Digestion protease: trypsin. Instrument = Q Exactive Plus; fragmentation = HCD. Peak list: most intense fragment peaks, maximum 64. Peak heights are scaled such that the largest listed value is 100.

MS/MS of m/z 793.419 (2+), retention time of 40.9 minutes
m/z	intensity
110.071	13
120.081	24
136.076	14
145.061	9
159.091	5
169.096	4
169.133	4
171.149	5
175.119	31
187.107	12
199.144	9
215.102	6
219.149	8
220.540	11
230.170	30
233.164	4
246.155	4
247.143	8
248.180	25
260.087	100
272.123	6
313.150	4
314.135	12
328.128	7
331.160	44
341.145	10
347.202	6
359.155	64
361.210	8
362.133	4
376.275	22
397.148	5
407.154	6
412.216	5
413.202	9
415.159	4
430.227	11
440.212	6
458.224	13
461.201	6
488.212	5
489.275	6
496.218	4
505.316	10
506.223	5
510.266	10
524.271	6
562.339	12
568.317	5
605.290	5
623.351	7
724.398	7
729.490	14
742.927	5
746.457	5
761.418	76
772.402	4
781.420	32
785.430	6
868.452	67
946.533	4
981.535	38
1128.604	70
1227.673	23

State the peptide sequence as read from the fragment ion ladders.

The precursor ion (m/z 793.419, charge 2+) has a neutral mass of 1584.823 Da.

In the y series, reading runs from the C-terminus and begins at water plus a proton (19.018):
y1 175.119: +156.101 = R
y2 246.155: +71.036 = A
y3 347.202: +101.047 = T
y4 510.266: +163.064 = Y
y5 623.351: +113.085 = L/I
y6 724.398: +101.047 = T
y7 781.420: +57.022 = G
y8 868.452: +87.032 = S
y9 981.535: +113.083 = L/I
y10 1128.604: +147.069 = F
y11 1227.673: +99.069 = V
Remainder from the last y ion to MH+: 358.16 = a gap that this step does not resolve

We read the b series from the N-terminus, starting from a proton (1.007):
b2 145.061: +144.054 = maybe G + S; order not shown
b3 260.087: +115.026 = D
b4 359.155: +99.068 = V
b5 458.224: +99.069 = V
b6 605.290: +147.066 = F

Combined: [144.054 Da]DVVFLSGTLYTAR. These steps give only the mass of each gap. I and L are not distinguished.

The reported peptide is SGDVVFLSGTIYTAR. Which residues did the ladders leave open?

Gap 144.054 -> SG (144.053)
Total: 1584.815 Da calculated, 1584.823 Da from the precursor.

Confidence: very high
Fragment assignments: 120.081 F immonium, 136.076 Y immonium, 145.061 b2, 171.149 internal VV-28, 175.119 y1, 187.107 internal DV-28, 199.144 internal VV, 215.102 internal DV, 219.149 internal VF-28, 246.155 y2, 247.143 internal VF, 260.087 b3, 272.123 internal GDV, 331.160 a4, 341.145 b4-18, 347.202 y3, 359.155 b4, 430.227 a5, 440.212 b5-18, 458.224 b5, 510.266 y4, 605.290 b6, 623.351 y5, 724.398 y6, 781.420 y7, 868.452 y8, 981.535 y9, 1128.604 y10, 1227.673 y11